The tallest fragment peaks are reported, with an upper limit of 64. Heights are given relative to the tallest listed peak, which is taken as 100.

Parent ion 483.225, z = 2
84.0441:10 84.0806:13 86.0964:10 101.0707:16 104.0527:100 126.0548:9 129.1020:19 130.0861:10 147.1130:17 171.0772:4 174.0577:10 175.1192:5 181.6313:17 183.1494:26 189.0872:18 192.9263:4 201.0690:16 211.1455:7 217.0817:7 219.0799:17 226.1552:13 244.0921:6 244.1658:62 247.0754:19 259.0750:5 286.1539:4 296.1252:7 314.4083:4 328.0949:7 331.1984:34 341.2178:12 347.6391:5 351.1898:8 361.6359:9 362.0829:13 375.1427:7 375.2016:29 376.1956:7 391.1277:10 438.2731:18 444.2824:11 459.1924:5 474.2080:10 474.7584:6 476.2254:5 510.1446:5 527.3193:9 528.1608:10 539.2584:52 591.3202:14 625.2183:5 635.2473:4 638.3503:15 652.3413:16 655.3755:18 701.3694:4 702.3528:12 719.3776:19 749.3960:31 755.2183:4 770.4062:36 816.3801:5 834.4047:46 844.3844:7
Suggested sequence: MDQM(ox)LSPK, probability 99%
Modifications: oxidation on M4; Elemental formula: C39H68N10O14S2; Bond coverage: 7 of 7; Residues whose order the peaks leave open: none
Peaks accounted for: imm(Q-NH3) at 84.04, imm(K-NH3) at 84.08, imm(L/I) at 86.10, imm(Q) at 101.07, imm(M) at 104.05, y1-H2O at 129.10, y1-NH3 at 130.09, y1 at 147.11, a2 at 219.08, y2-H2O at 226.16, internal DQ at 244.09, y2 at 244.17, b2 at 247.08, y3 at 331.20, y6-H2O^2 at 351.19, internal DQM(ox) at 391.13, y4 at 444.28, y5-CH4SO at 527.32, y5 at 591.32, y6-CH4SO at 655.38, y6-H2O at 701.37, y6-NH3 at 702.35, y6 at 719.38, y7-CH4SO at 770.41, y7 at 834.40

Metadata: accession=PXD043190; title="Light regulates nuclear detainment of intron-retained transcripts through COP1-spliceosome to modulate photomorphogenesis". The analysed material came from Arabidopsis thaliana. Sample conditions: genotype: DCS1 overexpression (YFP tag); treatment: immunoprecipitation bait DCS1 (YFP tag). Enzymatic digestion was performed using trypsin. Instrument used: Orbitrap Fusion. Fragmentation used: HCD.